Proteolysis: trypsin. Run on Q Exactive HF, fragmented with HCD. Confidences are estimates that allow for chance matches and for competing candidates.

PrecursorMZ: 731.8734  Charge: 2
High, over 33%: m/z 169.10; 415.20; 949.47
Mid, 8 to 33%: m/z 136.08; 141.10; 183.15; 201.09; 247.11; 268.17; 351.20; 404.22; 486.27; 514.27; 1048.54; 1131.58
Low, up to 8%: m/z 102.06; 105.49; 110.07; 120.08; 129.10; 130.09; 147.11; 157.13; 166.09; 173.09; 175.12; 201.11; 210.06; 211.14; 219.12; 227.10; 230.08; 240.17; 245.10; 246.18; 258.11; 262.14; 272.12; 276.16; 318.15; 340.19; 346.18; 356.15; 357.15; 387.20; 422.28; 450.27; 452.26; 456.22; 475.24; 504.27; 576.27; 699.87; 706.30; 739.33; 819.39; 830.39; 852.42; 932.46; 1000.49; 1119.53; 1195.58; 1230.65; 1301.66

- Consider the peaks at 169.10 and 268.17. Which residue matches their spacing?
  Peak-to-peak difference 99.07; matches valine (V), residue mass 99.07.

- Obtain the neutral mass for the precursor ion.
  M = (m/z − 1.00728) × 2 = 1461.732 Da.

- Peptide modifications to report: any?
  Reportable modification: yes; oxidation on M4.

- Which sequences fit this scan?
  PAVM[+15.9949]VPIYGDQTR
Confidence in the match: 99%
Competing matches: -

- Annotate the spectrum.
  175.12  y1+
276.16  y2+
404.22  y3+
576.27  y5+
739.33  y6+
852.42  y7+
949.47  y8+
475.24  y8++
1048.54  y9+
1195.58  y10+
169.10  b2+
268.17  b3+
415.20  b4+
514.27  b5+
932.46  y8-NH3+
1131.58  y10-CH4SO+
1230.65  y11-CH4SO+
351.20  b4-CH4SO+
450.27  b5-CH4SO+
141.10  a2+
240.17  a3+
387.20  a4+
486.27  a5+
699.87  p-CH4SO++
183.15  internal PI-CO
211.14  internal PI
219.12  internal VM[+15.9949]-CO
247.11  internal VM[+15.9949]
318.15  internal AVM[+15.9949]
346.18  internal VM[+15.9949]V
136.08  imm Y

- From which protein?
  UDP-glucuronosyltransferase (ugt-26, H2KYQ0, Caenorhabditis elegans), residues 393 to 405.